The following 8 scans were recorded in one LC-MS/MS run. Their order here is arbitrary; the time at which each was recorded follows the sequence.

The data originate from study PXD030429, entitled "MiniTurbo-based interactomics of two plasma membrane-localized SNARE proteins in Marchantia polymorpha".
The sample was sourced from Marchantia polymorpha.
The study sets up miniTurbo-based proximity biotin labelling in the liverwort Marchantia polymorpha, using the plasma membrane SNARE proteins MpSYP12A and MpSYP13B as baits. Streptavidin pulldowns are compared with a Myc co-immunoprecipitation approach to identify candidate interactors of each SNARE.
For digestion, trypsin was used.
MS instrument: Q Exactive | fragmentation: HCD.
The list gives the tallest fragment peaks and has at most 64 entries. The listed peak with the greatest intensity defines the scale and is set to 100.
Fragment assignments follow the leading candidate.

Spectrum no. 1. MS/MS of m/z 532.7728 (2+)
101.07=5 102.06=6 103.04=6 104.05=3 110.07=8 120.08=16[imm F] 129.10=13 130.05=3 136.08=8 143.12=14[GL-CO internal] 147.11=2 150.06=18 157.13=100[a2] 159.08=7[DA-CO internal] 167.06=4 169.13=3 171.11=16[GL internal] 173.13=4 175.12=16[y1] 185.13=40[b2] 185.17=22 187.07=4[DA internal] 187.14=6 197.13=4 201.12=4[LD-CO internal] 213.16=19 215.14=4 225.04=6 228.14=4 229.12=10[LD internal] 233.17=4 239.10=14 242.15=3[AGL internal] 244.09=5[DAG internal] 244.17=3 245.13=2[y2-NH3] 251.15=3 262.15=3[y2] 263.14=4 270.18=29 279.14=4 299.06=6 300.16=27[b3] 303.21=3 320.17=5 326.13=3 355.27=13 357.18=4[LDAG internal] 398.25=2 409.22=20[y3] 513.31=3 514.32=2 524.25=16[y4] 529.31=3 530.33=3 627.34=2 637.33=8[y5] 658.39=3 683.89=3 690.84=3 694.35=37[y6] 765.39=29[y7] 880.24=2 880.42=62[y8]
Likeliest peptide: ALDAGLDFSR
Confidence in the match: very high
Elution time: 62.2 minutes

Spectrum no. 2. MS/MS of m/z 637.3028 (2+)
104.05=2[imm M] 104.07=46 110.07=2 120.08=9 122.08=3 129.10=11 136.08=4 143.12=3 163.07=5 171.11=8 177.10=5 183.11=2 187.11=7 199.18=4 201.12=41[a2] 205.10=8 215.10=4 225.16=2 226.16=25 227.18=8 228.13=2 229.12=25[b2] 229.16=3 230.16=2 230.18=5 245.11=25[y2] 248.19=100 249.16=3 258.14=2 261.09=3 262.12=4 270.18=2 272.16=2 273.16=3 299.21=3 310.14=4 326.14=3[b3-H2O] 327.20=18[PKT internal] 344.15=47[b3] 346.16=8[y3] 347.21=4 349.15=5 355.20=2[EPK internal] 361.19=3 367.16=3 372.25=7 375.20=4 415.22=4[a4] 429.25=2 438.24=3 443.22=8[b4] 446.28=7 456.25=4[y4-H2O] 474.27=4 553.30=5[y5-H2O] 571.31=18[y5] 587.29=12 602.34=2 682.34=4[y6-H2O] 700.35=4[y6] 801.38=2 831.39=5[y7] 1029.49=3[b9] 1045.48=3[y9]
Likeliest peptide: DLDVMEPKTPE
Confidence in the match: very high
Elution time: 58.1 minutes

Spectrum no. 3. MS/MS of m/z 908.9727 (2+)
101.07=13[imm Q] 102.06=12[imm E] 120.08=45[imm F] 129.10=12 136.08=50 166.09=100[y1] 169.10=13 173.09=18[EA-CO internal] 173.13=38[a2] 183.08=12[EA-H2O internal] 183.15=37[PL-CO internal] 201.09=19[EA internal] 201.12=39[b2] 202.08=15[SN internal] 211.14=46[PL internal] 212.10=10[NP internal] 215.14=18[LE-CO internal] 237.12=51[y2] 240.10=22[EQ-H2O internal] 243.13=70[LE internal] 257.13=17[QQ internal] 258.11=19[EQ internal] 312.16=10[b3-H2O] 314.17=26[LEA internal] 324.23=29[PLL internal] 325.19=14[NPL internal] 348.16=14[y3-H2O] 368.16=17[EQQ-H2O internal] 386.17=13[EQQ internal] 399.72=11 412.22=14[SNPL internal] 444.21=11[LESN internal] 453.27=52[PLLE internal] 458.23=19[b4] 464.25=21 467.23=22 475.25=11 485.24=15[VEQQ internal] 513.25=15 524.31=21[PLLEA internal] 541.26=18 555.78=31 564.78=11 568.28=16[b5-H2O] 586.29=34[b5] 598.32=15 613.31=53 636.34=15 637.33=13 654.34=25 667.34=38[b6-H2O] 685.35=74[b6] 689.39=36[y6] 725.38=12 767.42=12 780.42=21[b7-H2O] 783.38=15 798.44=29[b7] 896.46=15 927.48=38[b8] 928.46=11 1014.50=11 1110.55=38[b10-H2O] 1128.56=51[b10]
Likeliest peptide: TVEQQVLESNPLLEAF
Confidence in the match: very high
Elution time: 97.0 minutes

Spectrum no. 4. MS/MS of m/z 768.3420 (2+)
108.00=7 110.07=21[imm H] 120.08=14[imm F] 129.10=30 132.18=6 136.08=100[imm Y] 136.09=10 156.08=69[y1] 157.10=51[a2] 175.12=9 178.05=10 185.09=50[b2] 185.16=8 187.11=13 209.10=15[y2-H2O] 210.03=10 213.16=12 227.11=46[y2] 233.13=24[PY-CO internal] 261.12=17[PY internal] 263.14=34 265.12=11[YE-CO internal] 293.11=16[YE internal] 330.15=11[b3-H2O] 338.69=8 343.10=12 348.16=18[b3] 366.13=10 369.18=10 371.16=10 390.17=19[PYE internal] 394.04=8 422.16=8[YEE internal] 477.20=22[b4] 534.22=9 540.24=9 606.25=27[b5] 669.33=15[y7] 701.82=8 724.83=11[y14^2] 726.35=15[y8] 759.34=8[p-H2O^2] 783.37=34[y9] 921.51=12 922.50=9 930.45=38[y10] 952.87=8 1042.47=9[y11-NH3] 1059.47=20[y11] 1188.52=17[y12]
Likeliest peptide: SPYEEFGGGANTVAH
Confidence in the match: very high
Elution time: 52.4 minutes

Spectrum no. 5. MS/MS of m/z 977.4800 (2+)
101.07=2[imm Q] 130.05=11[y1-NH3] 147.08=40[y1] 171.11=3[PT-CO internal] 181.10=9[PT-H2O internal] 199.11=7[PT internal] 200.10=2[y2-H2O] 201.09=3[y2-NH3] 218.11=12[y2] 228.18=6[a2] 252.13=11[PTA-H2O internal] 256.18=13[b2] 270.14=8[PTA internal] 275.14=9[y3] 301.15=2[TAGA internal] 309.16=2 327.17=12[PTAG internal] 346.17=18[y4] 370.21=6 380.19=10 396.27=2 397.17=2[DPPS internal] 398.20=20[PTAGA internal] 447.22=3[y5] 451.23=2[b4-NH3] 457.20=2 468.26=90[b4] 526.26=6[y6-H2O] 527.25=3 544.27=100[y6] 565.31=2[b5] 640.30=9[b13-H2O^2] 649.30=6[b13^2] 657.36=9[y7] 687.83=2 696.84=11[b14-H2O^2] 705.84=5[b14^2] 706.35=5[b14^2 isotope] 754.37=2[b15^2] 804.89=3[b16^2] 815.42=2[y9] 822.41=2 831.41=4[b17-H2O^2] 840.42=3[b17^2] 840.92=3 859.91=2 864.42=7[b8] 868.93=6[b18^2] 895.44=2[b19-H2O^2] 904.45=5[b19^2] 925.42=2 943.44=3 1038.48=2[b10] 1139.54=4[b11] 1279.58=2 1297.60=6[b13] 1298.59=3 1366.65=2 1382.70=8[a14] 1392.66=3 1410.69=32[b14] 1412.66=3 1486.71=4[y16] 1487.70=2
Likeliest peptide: RVPDPPSDSSTGTLPTAGAQ
Confidence in the match: very high
Elution time: 51.8 minutes

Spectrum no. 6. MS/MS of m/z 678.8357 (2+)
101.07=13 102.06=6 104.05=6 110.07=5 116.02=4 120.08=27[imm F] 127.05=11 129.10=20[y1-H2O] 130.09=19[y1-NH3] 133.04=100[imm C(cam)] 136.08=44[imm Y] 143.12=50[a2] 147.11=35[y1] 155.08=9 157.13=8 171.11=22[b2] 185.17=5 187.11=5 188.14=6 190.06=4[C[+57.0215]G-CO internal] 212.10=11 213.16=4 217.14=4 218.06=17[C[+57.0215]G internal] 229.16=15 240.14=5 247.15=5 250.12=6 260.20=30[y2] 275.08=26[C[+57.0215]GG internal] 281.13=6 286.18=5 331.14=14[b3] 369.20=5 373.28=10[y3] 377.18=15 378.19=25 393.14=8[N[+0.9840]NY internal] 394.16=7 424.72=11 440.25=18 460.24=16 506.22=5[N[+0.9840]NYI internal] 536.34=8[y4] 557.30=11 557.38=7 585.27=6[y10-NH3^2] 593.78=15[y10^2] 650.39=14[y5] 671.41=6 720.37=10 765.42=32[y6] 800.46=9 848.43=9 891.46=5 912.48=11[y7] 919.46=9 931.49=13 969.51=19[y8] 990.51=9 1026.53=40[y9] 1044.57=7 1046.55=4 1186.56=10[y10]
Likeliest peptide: GLC[+57.0215]GGFN[+0.9840]NYIIK
Confidence in the match: high
Elution time: 73.6 minutes

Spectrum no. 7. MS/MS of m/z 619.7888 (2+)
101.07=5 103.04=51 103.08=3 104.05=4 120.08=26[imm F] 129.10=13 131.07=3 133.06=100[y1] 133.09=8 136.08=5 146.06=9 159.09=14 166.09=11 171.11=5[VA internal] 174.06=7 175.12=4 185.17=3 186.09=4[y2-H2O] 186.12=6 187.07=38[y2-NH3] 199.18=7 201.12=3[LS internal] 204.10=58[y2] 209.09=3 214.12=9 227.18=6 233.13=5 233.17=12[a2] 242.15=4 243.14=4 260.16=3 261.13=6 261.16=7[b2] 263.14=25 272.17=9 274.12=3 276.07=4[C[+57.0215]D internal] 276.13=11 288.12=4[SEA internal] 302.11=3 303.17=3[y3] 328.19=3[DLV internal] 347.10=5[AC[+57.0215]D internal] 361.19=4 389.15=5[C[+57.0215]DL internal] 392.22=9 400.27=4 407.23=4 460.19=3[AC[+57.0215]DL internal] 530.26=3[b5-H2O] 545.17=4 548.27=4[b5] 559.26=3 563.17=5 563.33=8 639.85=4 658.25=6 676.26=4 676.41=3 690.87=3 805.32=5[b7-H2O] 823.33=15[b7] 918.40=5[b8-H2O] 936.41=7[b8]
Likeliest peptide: FLSEAC[+57.0215]DLVAN
Confidence in the match: very high
Elution time: 72.6 minutes

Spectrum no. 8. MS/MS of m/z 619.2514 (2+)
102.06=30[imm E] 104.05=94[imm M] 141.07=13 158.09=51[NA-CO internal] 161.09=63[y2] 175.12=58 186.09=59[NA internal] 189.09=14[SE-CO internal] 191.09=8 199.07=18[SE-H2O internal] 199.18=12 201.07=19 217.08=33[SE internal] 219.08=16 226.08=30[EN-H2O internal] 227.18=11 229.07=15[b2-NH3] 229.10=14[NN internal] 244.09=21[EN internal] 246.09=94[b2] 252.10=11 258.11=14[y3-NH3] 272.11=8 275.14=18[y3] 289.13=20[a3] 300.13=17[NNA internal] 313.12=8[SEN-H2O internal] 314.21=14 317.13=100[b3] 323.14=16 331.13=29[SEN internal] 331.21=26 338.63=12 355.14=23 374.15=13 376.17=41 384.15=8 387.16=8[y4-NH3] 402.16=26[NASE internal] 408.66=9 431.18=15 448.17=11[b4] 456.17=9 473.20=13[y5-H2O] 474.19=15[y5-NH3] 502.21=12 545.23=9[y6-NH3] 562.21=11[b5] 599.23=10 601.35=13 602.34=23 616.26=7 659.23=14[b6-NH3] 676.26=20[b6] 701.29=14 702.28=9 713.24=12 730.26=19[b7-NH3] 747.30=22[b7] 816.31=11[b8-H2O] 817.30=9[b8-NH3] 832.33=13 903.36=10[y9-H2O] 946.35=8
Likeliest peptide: MNAMNNASENAA
Confidence in the match: very high
Elution time: 28.5 minutes